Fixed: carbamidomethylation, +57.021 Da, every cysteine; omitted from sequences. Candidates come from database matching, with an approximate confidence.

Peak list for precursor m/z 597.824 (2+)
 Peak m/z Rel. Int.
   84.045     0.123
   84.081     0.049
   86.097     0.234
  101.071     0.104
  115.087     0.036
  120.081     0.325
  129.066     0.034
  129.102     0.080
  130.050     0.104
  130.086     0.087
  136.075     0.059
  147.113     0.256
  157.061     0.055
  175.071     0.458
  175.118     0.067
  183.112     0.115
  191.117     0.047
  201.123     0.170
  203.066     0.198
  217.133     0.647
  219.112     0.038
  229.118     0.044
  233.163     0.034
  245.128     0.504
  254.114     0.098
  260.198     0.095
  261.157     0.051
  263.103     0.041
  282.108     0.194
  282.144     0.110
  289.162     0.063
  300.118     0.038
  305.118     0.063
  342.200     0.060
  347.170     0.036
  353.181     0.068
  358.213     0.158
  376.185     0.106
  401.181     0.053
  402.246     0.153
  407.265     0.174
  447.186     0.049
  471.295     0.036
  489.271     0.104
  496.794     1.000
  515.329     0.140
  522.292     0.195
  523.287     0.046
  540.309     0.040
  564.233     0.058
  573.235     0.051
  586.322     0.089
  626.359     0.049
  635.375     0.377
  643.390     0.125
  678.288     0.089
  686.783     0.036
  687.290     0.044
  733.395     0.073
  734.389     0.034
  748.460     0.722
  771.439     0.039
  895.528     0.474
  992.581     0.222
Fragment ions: 147.113 y1, 260.198 y2, 407.265 y3, 522.292 y4, 635.375 y5, 748.460 y6, 895.528 y7, 992.581 y8, 496.794 y8^2+, 540.309 y9^2+, 203.066 b2, 300.118 b3, 447.186 b4, 129.102 y1-H2O, 130.086 y1-NH3, 282.108 b3-H2O, 175.071 a2, 201.123 ID-CO internal, 217.133 PF-CO internal, 229.118 ID internal, 233.163 FL-CO internal, 245.128 PF internal, 261.157 FL internal, 263.103 DF internal, 342.200 LID internal, 358.213 PFL internal, 376.185 IDF internal, 471.295 PFLI internal, 489.271 FLID internal, 586.322 PFLID internal, 733.395 PFLIDF internal, 84.081 immonium K-NH3, 86.097 immonium L/I, 120.081 immonium F
Candidate peptides:
1) DSPFLIDFLK 0.99
Elemental formula: C58H87N11O16 | Calculated monoisotopic mass: 1193.6332 Da | Share of listed intensity explained: 78% | Precursor neutral mass: 1193.633 Da | Order not fixed by the main ion series: none

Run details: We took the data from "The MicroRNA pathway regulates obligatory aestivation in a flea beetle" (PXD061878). Source species: Psylliodes chrysocephalus. Digest: trypsin. The instrument in this experiment was Q Exactive; ions were fragmented by HCD.